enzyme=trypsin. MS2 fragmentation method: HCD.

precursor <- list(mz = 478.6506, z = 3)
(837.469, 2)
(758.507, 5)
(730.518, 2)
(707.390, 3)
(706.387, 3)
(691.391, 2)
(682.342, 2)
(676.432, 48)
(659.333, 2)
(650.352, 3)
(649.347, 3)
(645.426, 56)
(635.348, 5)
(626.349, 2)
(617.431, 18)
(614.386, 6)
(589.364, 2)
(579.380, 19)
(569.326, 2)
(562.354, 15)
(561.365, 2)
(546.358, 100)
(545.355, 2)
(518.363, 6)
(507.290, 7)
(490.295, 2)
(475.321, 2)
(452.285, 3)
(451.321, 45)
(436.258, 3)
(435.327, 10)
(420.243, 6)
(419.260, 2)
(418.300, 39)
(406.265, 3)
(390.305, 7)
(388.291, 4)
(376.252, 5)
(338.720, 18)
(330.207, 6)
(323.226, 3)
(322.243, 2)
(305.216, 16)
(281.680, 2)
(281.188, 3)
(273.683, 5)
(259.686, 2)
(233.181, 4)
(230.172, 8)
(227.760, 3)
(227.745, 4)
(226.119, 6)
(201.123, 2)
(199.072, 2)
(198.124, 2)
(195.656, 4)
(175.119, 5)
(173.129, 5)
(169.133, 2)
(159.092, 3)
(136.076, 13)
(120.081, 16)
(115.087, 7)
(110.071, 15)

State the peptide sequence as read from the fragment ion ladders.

The precursor ion at m/z 478.6506 carries charge 3+, so its neutral mass is 1432.930 Da.

y ions in order from the C-terminus, measured from water plus a proton (19.018):
y1 451.321: +432.303 = K(+304.21)
y2 579.380: +128.059 = Q
y3 676.432: +97.052 = P
MH+ minus the last y ion: 757.51 = a gap, left open

b series, N-terminal end first, starting from the mass of a proton (1.007):
b1 418.300: +417.293 = L/I with the terminal +304.21
b2 546.358: +128.058 = Q
b3 645.426: +99.068 = V
b4 758.507: +113.081 = L/I
Step from the final b ion to the whole peptide (MH+ - H2O): 657.42 = a gap, left open

Matched peptide: [TMTpro]-LQVLPQK[TMTpro]. Calculated mass: 1432.926 Da. These steps cannot tell L from I.

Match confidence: very high
Annotated peaks: 198.124 int(PQ-CO); 226.119 int(PQ); 281.680 y(2)-NH3 2+; 305.216 cleaved tag; 330.207 y(3)-NH3 2+; 338.720 y(3) 2+; 390.305 a(1); 418.300 b(1); 451.321 y(1); 518.363 a(2); 546.358 b(2); 562.354 y(2)-NH3; 579.380 y(2); 617.431 a(3); 645.426 b(3); 676.432 y(3); 730.518 a(4); 758.507 b(4)